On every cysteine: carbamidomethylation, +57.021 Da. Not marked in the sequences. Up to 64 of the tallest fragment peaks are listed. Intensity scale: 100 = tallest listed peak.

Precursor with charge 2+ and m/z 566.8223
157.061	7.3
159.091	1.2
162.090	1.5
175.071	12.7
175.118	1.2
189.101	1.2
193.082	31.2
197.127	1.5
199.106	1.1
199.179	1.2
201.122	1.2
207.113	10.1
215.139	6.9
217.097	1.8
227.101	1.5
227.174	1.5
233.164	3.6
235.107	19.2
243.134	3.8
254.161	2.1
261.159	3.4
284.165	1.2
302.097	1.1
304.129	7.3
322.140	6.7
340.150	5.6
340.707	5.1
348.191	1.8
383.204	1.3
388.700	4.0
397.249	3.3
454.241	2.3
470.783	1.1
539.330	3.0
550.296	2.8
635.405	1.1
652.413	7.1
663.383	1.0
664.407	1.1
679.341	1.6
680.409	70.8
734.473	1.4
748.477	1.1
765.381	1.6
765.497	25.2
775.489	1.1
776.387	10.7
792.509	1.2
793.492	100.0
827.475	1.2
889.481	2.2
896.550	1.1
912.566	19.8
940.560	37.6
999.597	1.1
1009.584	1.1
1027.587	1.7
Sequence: RPEAILIFSS (confidence 0.99)
Mods: none
Calculated mass: 1131.6288 Da
Precursor error: +1.1 ppm
Explained intensity: 86%
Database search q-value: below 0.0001
Protein match: Bacteriocin (aq_1760, O67639)
Neutral mass: 1131.630 Da
Explained peaks: y2-H2O 175.07; y2 193.08; internal PE-CO 199.11; internal IL-CO 199.18; internal FS-CO 207.11; internal FS-H2O 217.10; internal PE 227.10; internal IL 227.17; internal IF-CO 233.16; internal FS 235.11; b2 254.16; internal IF 261.16; b5++ 284.17; y3-H2O 322.14; y3 340.15; b6++ 340.71; internal IFS 348.19; b3 383.20; b7++ 397.25; b4 454.24; b8++ 470.78; b5-NH3 550.30; a6 652.41; b6-NH3 663.38; b6 680.41; a7 765.50; b7-H2O 775.49; b7 793.49; a8 912.57; b8 940.56; a9 999.60; b9-H2O 1009.58; b9 1027.59

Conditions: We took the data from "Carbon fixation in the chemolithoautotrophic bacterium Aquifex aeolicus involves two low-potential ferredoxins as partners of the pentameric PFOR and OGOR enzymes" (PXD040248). The analysed material came from Aquifex aeolicus. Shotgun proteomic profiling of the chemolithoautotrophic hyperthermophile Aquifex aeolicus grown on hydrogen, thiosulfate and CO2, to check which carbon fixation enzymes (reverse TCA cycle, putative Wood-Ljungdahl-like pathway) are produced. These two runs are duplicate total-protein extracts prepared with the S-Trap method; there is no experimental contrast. Recorded for this sample: strain: VF5; material: cells; medium: SME mineral medium with thiosulfate under H2/CO2; time: late exponential phase; extract: total protein extract (5% SDS), S-Trap digestion. Protease: trypsin. The measurements used Q Exactive as the mass spectrometer and HCD for fragmentation.